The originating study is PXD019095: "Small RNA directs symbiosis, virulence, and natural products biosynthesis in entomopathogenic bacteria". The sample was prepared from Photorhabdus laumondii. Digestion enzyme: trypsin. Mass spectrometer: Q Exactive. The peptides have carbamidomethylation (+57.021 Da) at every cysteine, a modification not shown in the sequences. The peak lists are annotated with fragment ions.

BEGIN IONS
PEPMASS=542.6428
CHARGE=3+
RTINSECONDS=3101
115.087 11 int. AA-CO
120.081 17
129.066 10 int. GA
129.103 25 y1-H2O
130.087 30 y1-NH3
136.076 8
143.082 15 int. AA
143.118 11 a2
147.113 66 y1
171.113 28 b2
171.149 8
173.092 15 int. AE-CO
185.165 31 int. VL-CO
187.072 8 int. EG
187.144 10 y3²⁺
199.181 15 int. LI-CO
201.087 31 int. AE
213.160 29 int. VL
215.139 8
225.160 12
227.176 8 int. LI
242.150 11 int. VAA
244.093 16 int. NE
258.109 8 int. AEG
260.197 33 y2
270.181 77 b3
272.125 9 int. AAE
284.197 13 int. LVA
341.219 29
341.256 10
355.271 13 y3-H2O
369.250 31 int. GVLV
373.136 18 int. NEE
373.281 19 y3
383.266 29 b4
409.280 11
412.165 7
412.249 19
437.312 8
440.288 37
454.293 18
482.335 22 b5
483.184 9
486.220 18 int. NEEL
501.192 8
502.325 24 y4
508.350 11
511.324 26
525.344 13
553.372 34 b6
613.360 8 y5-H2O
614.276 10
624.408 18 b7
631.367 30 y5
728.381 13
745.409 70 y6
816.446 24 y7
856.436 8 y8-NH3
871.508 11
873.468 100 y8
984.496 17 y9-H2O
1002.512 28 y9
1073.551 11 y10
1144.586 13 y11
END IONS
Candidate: IGVLVAAEGANEELIK
Reliability: near certain, 99%
Theoretical neutral mass: 1624.9036 Da
Cleavages seen: 14 of 15
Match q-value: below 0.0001
Protein: Elongation factor Ts (tsf, Q7N8P6)
Position in protein: 154-169
Species: Photorhabdus laumondii
Observed mass: 1624.907 Da